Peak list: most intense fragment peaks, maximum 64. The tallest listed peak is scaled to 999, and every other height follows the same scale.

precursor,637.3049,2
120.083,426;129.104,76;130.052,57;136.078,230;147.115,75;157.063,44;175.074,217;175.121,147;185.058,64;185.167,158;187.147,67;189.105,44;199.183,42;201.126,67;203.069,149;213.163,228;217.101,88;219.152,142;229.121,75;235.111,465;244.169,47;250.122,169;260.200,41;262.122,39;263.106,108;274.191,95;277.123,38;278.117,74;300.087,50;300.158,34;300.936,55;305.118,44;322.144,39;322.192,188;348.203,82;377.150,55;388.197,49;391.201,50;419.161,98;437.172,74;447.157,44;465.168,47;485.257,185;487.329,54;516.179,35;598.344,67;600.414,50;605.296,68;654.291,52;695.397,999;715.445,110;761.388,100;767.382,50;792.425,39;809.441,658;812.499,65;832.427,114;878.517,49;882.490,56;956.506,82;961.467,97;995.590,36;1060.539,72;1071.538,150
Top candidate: DSN[+0.9840]FNPLYFR - very high, 99%
Modified residues: deamidation on N3; Chemical formula: C59H80N14O18; Monoisotopic mass: 1272.5775 Da; Precursor mass error: +13.9 ppm; Bonds covered: 8 of 9; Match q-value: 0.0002; Observed mass: 1272.595 Da; Residues whose order the peaks leave open: D1-S2
Identified fragments: 175.121 [y1]; 322.192 [y2]; 485.257 [y3]; 598.344 [y4]; 695.397 [y5]; 348.203 [y5^2]; 809.441 [y6]; 956.506 [y7]; 1071.538 [y8]; 203.069 [b2]; 465.168 [b4]; 185.058 [b2-H2O]; 300.087 [b3-H2O]; 447.157 [b4-H2O]; 175.074 [a2]; 437.172 [a4]; 235.111 [int N[+0.9840]F-CO]; 262.122 [int FN]; 263.106 [int N[+0.9840]F]; 377.150 [int N[+0.9840]FN]; 120.083 [F immonium]; 136.078 [Y immonium]

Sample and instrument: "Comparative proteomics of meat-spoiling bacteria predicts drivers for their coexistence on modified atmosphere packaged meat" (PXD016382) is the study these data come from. Recorded for this sample: material: bacterial cells; medium: meat simulation medium; time: exponential growth phase. Protease for the digest: trypsin. Instrument: Q Exactive HF-X (fragmentation by HCD).